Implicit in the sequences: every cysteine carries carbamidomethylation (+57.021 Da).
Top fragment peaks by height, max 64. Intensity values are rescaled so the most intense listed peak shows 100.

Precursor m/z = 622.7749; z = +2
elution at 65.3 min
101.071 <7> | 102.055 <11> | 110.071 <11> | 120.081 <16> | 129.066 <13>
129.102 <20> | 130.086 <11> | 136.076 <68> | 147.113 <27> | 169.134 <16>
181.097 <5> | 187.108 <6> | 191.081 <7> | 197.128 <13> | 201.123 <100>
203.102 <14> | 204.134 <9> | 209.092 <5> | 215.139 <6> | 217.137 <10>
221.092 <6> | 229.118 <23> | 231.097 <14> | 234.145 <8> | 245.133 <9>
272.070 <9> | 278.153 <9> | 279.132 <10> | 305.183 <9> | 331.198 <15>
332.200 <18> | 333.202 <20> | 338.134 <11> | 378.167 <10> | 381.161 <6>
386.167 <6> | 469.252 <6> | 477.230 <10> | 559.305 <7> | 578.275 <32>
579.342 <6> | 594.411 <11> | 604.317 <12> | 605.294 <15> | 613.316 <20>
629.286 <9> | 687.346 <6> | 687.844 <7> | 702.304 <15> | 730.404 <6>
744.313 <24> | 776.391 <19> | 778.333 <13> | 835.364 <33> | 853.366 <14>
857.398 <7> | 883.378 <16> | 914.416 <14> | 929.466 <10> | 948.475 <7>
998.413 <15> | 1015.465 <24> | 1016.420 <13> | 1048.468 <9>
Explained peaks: 147.11 y1, 234.15 y2, 305.18 y3, 477.23 y5, 578.28 y6, 853.37 y8, 1016.42 y9, 229.12 b2, 129.10 y1-H2O, 130.09 y1-NH3, 778.33 y7-H2O, 835.36 y8-H2O, 998.41 y9-H2O, 201.12 a2, 221.09 YG internal, 136.08 immonium Y
Proposed peptide: DIYGW[+31.9898]TGDASK (confidence 90%)
Molecular formula: C54H77N13O21 | Theoretical neutral mass: 1243.5357 Da | Mass error: -0.4 ppm | Bonds covered: 7 of 10 | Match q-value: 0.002 | Order taken from the database: D1-I2, G4-W5, G7-D8

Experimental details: Proteins were digested with trypsin. Tandem mass spectra were obtained by HCD.